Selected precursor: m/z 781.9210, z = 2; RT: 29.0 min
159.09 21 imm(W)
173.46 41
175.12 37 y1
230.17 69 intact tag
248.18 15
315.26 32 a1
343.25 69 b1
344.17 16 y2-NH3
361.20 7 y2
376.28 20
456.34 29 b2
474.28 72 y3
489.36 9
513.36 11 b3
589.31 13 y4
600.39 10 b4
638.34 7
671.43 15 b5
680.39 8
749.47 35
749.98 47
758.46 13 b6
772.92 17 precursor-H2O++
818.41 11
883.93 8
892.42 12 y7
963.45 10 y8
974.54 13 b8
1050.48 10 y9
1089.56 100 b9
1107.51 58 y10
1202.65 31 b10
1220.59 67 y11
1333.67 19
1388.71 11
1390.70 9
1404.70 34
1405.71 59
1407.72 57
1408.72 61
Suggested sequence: [+229.1629]-LLGSASSEDIWR, probability 99%
Formula: C66[13C]4H112N17[15N]O22; Mass error: -1.8 ppm; Explained intensity: 62%; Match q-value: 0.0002; Protein match: EF-hand calcium-binding domain-containing protein 6 (EFCAB6, Q5THR3); Order not fixed by the main ion series: S7-E8

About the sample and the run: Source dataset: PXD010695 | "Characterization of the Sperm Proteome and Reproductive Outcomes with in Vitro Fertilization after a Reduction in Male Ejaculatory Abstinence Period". Sample origin: Homo sapiens. Experimental condition: material: sperm from semen; clinical group: normal. The digesting enzyme was trypsin. Acquisition: HCD on Orbitrap Fusion.